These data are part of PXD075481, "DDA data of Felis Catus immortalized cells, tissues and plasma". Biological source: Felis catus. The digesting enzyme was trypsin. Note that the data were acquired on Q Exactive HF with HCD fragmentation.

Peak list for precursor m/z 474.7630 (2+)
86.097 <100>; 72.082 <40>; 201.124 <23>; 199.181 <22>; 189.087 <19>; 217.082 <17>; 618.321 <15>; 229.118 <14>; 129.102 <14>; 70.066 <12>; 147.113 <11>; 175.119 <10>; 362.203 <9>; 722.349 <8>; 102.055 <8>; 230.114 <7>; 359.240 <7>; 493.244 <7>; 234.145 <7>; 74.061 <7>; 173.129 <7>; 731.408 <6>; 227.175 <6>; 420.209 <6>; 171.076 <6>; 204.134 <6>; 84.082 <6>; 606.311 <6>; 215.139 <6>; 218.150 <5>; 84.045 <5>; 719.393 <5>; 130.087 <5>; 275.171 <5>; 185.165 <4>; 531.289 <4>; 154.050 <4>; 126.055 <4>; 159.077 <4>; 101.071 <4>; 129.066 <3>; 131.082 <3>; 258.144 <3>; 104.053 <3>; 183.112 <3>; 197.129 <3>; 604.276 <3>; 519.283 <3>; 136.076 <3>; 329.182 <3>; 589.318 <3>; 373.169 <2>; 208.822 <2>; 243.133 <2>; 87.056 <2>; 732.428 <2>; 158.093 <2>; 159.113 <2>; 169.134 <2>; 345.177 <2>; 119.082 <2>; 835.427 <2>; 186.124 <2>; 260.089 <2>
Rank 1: LLTQMSAGK - very high
Molecular formula: C40H73N11O13S | Calculated monoisotopic mass: 947.5110 Da | Mass error: +0.5 ppm | Matched intensity: 44% | Cleavages seen: 7 of 8 | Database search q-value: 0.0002 | Protein: Trafficking protein particle complex subunit 6B (TRAPPC6B, A0ABI7X8H7) | Location: 120-128 | Taxon: Felis catus | Order not fixed by the main ion series: T3-Q4
Peak identities:
imm(L/I)	86.10
a2+	199.18
y1-H2O+	129.10
y1+	147.11
y4+	362.20
y7+	722.35
y5+	493.24
imm(T)	74.06
b2+	227.18
y2+	204.13
imm(K-NH3)	84.08
imm(Q-NH3)	84.05
y1-NH3+	130.09
y3+	275.17
imm(Q)	101.07
y3-NH3+	258.14
imm(M)	104.05
y6-NH3+	604.28
y4-NH3+	345.18
y8+	835.43
y2-H2O+	186.12